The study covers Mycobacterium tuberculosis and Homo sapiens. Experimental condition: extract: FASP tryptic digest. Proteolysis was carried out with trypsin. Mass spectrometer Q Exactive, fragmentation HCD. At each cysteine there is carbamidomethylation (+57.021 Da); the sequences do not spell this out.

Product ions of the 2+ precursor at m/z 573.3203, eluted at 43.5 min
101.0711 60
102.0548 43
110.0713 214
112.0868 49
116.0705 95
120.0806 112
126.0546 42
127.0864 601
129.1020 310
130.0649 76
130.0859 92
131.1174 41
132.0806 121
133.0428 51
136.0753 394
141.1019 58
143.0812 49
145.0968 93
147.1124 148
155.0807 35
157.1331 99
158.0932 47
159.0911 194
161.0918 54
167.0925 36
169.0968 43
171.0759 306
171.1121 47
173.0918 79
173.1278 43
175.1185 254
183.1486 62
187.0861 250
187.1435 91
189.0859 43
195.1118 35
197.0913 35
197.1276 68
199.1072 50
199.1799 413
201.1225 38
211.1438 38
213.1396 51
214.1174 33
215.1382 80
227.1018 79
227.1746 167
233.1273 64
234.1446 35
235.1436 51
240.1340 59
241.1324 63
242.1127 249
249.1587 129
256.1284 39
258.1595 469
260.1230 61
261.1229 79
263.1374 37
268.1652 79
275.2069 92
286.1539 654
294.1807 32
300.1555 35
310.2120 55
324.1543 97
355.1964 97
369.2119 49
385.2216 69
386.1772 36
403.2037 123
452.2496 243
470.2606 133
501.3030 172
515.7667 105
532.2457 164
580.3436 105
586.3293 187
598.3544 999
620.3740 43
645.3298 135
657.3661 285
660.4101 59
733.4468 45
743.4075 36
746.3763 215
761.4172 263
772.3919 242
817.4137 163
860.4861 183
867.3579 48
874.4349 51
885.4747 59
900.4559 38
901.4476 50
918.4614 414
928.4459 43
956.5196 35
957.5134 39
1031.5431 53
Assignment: VWVYPPEKK
Est. probability: 95%
Matched intensity: 36%
Cleavages seen: 6 of 8
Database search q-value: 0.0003
Measured neutral mass: 1144.626 Da
Fragment ions:
m/z 598.3544: y5
m/z 286.1539: b2
m/z 258.1595: a2
m/z 136.0753: Imm-Y
m/z 129.1020: y1-H2O
m/z 761.4172: y6
m/z 452.2496: int(PPEK)
m/z 159.0911: Imm-W
m/z 860.4861: y7
m/z 501.3030: y4
m/z 147.1124: y1
m/z 580.3436: y5-H2O
m/z 355.1964: int(PEK)
m/z 324.1543: int(PPE)
m/z 130.0859: y1-NH3
m/z 275.2069: y2
m/z 385.2216: b3
m/z 102.0548: Imm-E
m/z 743.4075: y6-H2O
Probably mixed in: ILTATIENNR (2+, m/z 572.82): y1 175.1185, b2 227.1746, y3 403.2037, y4 532.2457, y5 645.3298, y6 746.3763, y7 817.4137, y8 918.4614, y9 1031.5431